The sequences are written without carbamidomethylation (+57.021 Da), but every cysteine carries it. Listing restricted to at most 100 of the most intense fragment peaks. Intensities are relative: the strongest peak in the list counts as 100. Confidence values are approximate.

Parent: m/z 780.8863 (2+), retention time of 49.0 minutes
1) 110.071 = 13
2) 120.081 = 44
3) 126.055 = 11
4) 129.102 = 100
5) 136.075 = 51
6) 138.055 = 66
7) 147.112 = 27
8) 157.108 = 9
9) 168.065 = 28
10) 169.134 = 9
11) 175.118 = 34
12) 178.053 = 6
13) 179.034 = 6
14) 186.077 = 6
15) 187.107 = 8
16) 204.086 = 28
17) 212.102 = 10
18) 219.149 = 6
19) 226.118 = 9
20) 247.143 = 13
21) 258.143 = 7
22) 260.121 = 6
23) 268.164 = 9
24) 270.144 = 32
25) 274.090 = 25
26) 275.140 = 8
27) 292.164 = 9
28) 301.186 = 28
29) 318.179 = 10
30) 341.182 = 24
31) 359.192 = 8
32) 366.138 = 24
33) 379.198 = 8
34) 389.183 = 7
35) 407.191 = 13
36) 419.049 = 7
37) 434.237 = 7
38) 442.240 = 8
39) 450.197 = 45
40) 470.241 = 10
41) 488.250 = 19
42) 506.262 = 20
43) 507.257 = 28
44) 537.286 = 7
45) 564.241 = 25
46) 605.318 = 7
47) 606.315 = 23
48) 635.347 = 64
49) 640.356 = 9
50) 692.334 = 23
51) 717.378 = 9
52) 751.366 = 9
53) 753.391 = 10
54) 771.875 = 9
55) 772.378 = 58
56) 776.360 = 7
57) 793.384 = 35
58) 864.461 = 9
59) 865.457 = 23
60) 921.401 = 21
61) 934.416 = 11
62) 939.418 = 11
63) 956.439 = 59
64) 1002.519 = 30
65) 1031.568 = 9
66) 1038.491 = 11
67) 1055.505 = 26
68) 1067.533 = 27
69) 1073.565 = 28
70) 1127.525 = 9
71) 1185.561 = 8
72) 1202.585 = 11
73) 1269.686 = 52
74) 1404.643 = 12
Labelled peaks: y4 = 450.197; y5 +N = 564.241; y6 +K = 692.334; y7 +T = 793.384; y8 +Y = 956.439; y9 +V = 1055.505; y10 +F = 1202.585; b2 +VS = 187.107; b4 +TA = 359.192; b5 +F = 506.262; b6 +V = 605.318; y7-17 = 776.360; y8-17 = 939.418; y9-17 = 1038.491; y10-17 = 1185.561; b3-18 = 270.144; b4-18 = 341.182; b5-18 = 488.250; precursor-18^2 = 771.875; precursor-17^2 = 772.378; internal STA = 260.121; internal AFV = 318.179; internal STAF = 407.191; internal YTKN = 507.257; immonium F = 120.081; immonium Y = 136.075
Sequence: VSTAFVYTKNPNGY 99%
Formula: C72H105N17O22 | Monoisotopic mass: 1559.7620 Da | Mass error: -2.5 ppm | Intensity explained: 40% | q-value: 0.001 | Protein match: Apolipoprotein B-100 (APOB, P04114) | Residues: 3704-3717 | Specificity: one end was not made by the enzyme | Residues whose order the peaks leave open: V1-S2, T3-A4, P11-Y14

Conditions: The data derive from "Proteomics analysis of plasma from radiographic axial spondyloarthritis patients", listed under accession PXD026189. Sample source (organism): Homo sapiens. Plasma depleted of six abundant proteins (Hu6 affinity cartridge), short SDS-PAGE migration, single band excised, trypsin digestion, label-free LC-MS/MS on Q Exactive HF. Experimental condition: material: depleted plasma; treatment: adalimumab; clinical group: axial spondyloarthritis, responder. Digestion enzyme: trypsin. The instrument in this experiment was Q Exactive HF.